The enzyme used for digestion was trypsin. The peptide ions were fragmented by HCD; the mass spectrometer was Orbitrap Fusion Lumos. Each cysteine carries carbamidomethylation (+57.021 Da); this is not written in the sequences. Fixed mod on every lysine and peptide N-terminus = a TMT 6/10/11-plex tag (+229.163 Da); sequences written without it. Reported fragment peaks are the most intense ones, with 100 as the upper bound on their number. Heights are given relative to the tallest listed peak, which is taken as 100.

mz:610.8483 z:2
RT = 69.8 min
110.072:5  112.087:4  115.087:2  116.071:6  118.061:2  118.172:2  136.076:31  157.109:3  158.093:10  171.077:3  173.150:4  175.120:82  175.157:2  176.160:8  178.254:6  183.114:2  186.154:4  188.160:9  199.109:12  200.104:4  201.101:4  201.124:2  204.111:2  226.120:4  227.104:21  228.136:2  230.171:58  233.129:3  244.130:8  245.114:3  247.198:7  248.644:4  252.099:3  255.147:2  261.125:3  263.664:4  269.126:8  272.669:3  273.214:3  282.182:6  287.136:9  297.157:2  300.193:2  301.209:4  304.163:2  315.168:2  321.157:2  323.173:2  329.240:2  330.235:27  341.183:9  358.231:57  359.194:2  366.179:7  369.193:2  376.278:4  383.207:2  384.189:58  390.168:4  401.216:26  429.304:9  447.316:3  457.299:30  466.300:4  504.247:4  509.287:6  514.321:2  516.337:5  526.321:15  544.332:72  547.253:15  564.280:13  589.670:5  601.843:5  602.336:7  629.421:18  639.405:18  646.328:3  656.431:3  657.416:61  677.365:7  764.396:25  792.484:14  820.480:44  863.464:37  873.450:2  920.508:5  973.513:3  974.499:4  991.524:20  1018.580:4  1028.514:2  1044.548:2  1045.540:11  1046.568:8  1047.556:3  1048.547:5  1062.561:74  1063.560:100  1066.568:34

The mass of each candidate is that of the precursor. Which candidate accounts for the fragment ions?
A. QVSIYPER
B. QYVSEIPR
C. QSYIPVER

Answer: A

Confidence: 0.99
What each peak is: 112.087 imm R-NH3; 136.076 imm Y; 157.109 y1-H2O; 158.093 y1-NH3; 175.120 y1; 183.114 int. SI-H2O; 199.109 int. PE-CO; 201.124 int. SI; 227.104 int. PE; 230.171 cleaved tag; 233.129 int. YP-CO; 261.125 int. YP; 282.182 int. VSI-H2O; 287.136 y2-NH3; 300.193 int. VSI; 304.163 y2; 330.235 a1; 358.231 b1; 383.207 y3-H2O; 384.189 y3-NH3; 390.168 int. YPE; 401.216 y3; 429.304 a2; 457.299 b2; 516.337 a3; 526.321 b3-H2O; 544.332 b3; 547.253 y4-NH3; 564.280 y4; 601.843 prec-H2O(2+); 602.336 prec-NH3(2+); 629.421 a4; 639.405 b4-H2O; 657.416 b4; 677.365 y5; 764.396 y6; 792.484 a5; 820.480 b5; 863.464 y7; 1018.580 a7; 1046.568 b7